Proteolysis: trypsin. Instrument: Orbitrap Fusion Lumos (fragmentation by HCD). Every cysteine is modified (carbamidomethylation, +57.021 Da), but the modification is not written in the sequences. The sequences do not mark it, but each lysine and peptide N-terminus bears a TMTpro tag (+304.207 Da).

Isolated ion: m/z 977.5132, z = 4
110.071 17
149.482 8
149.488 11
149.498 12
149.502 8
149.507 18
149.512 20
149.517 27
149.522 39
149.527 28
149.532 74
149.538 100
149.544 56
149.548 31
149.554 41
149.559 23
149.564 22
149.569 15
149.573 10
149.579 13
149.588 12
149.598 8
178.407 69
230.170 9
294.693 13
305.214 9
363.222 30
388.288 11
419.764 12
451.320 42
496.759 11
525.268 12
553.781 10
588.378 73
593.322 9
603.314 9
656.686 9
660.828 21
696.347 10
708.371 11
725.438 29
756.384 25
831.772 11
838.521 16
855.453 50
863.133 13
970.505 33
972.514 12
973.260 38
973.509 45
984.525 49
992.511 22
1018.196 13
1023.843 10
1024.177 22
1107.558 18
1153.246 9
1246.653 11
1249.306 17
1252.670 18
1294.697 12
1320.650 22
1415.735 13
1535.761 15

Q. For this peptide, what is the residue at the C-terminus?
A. Lysine, written K.

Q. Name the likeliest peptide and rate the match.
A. NSSYVHGGVDASGKPQEAVYGQNDIHHK
Match confidence: almost certain

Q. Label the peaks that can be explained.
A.
ion	m/z
immonium H	110.071
y2^2	294.693
intact tag	305.214
y3^2	363.222
y4^2	419.764
y1	451.320
b6^2	496.759
b7^2	525.268
b8^2	553.781
y2	588.378
b3	593.322
b9^2	603.314
b14^3	656.686
b10^2	660.828
b11^2	696.347
y9^2	708.371
y3	725.438
b4	756.384
y4	838.521
b5	855.453
y18^3	863.133
y14^2	970.505
y22^3	972.514
precursor-NH3^4	973.260
precursor-NH3^4 M+1	973.509
b14^2	984.525
b6	992.511
y23^3	1018.196
b24^3	1023.843
b24^3 M+1	1024.177
b19^2	1246.653
y8	1252.670
b10	1320.650
y9	1415.735

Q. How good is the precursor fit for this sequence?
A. Expected m/z 977.5130; deviation +0.2 ppm.

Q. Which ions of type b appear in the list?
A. b3, b4, b5, b6, b7, b8, b9, b10, b11, b14, b19 and b24.

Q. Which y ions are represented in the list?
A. y1, y2, y3, y4, y8, y9, y14, y18, y22 and y23.